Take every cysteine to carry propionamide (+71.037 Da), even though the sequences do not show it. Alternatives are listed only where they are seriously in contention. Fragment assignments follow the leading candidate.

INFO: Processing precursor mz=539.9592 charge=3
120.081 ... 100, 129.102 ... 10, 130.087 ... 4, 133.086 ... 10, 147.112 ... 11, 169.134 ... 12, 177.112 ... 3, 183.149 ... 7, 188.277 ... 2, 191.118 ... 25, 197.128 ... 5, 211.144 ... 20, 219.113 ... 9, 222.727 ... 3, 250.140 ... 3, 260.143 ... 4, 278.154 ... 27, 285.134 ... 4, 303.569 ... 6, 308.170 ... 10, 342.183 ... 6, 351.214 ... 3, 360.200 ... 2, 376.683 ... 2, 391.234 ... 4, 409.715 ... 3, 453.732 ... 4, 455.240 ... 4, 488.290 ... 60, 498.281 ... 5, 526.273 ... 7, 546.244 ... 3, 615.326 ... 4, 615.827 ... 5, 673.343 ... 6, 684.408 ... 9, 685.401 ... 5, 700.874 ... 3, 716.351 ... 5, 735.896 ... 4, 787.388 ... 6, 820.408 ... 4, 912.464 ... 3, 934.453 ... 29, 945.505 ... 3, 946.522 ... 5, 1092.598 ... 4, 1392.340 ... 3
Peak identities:
  120.081 imm(F)
  129.102 y1-H2O
  130.087 y1-NH3
  147.112 y1
  169.134 internal PV-CO
  183.149 internal PL-CO
  191.118 a2
  197.128 internal PV
  211.144 internal PL
  219.113 b2
  260.143 y2-H2O
  278.154 y2
  285.134 internal HF
  308.170 internal GLH
  342.183 internal PLM
  391.234 y3
  455.240 internal GLHF
  488.290 y4
  498.281 a5
  526.273 b5
  546.244 internal HFFN
  615.326 y10++
  615.827 y10++ 13C
  673.343 b6
  684.408 y6
  735.896 y13++
  820.408 b7
  934.453 b8
  945.505 y8
  1092.598 y9
Best candidate: FAGLHFFNPVPLMK
Certainty: almost certain, 99%
Alternatives: nothing close
Matched intensity: 85% | Cleavages seen: 11 of 13 | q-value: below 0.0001 | Observed mass: 1616.856 Da | Order not shown by the fragments: G3-L4, P9-V10

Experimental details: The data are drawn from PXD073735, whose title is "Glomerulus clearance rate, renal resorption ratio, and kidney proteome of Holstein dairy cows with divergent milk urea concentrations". The sample under study is from Bos taurus. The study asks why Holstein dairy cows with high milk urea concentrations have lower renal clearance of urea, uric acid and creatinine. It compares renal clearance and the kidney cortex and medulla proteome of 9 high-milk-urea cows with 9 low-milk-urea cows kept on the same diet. Recorded for this sample: strain: German Holstein; material: kidney cortex and medulla; medium: total mixed ration, 15% crude protein. Proteolysis: trypsin. Data were collected on Q Exactive HF.